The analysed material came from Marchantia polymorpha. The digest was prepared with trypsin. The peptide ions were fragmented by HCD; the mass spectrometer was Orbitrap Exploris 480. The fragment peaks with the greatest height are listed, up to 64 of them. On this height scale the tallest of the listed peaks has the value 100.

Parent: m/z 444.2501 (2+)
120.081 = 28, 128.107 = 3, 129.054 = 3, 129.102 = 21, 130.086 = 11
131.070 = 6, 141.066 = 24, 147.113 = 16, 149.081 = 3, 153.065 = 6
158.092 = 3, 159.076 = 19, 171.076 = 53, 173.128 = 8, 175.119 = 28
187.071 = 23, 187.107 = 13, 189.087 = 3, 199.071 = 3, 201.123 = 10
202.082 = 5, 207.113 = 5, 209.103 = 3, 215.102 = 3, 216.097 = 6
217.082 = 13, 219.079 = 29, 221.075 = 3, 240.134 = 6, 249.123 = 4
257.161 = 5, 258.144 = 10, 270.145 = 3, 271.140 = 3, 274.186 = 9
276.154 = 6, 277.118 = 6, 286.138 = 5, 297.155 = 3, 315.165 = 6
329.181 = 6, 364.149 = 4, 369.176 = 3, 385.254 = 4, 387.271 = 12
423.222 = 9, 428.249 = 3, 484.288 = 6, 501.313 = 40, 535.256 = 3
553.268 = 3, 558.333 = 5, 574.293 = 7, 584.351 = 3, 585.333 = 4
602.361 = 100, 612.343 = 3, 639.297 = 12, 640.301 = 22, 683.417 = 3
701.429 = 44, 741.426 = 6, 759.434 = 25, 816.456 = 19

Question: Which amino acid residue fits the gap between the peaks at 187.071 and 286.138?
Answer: Observed difference: 99.067. Matching residue: valine (V). Residue mass: 99.068.

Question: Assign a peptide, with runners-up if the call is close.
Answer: ADVTNLVR [confident]

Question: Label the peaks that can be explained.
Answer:
602.36	y5
701.43	y6
501.31	y4
175.12	y1
187.07	b2
816.46	y7
159.08	a2
187.11	internal-DV-CO
387.27	y3
201.12	internal-VT
258.14	a3
274.19	y2
173.13	internal-VT-CO
329.18	internal-TNL
484.29	y4-NH3
216.10	internal-TN
315.17	internal-VTN
257.16	y2-NH3
286.14	b3
585.33	y5-NH3
297.16	internal-VTN-H2O
158.09	y1-NH3
428.25	internal-VTNL
215.10	internal-DV
584.35	y5-H2O
369.18	b4-H2O
683.42	y6-H2O

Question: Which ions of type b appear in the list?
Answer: b2 and b3.

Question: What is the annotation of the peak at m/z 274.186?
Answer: The peak at m/z 274.186 comes from y2, that is, the last 2 residues (VR), charge 1+.